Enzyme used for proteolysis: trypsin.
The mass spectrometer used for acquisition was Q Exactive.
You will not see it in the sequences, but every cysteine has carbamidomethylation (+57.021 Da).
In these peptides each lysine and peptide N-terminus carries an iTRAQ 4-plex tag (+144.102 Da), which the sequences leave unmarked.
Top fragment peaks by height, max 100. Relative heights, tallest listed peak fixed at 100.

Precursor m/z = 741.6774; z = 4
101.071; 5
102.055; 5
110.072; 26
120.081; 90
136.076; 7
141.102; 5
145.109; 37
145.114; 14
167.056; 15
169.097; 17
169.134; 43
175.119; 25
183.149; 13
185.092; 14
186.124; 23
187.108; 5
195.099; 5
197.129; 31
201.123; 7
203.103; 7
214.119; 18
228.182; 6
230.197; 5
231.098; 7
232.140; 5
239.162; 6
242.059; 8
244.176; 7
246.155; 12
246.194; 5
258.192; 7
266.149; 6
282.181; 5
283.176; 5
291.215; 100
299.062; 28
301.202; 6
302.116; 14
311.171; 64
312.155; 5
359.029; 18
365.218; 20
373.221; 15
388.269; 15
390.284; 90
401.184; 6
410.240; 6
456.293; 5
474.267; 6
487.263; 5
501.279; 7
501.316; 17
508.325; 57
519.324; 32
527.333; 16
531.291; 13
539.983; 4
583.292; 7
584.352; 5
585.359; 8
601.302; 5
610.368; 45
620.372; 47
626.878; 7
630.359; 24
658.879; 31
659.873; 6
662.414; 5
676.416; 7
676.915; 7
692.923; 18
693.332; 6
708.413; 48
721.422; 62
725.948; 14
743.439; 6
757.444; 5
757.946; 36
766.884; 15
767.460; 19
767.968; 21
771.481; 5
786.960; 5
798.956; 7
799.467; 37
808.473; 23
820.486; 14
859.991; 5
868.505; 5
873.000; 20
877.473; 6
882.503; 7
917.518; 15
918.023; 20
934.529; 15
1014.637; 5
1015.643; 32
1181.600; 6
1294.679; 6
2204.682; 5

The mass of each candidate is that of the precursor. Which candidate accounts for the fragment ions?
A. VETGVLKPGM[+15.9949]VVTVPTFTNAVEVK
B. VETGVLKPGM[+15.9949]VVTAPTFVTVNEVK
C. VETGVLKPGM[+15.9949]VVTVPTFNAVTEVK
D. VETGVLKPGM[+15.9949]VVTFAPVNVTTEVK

Answer: D (VETGVLKPGM[+15.9949]VVTFAPVNVTTEVK). Match counts for b and y ions: 16 for A, 16 for B, 17 for C and 21 for D.

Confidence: 0.99
Ion assignments: [(102.06, "immonium E"), (120.08, "immonium F"), (141.10, "int(AP-28)"), (145.11, "whole tag"), (169.10, "int(AP)"), (169.13, "int(PV-28)"), (185.09, "int(TT-18)"), (186.12, "int(VN-28)"), (197.13, "int(PV)"), (201.12, "int(VT)"), (203.10, "int(TT)"), (214.12, "int(VN)"), (231.10, "int(ET)"), (244.18, "b1"), (291.22, "y1"), (302.12, "int(PGM[+15.9949])"), (311.17, "int(PVN)"), (373.22, "b2"), (390.28, "y2"), (401.18, "int(PGM[+15.9949]V)"), (410.24, "int(PVNV)"), (474.27, "b3"), (501.32, "y3-18"), (508.33, "b7(2+)"), (519.32, "y3"), (531.29, "b4"), (585.36, "b9(2+)"), (601.30, "int(PGM[+15.9949]VVT)"), (620.37, "y4"), (630.36, "b5"), (658.88, "b10(2+)"), (708.41, "b11(2+)"), (721.42, "y5"), (743.44, "b6"), (757.95, "b12(2+)"), (799.47, "b13-18(2+)"), (808.47, "b13(2+)"), (820.49, "y6"), (873.00, "b14-18(2+)"), (917.52, "b15(2+)"), (918.02, "b15(2+) isotope"), (934.53, "y7"), (1015.64, "b7")]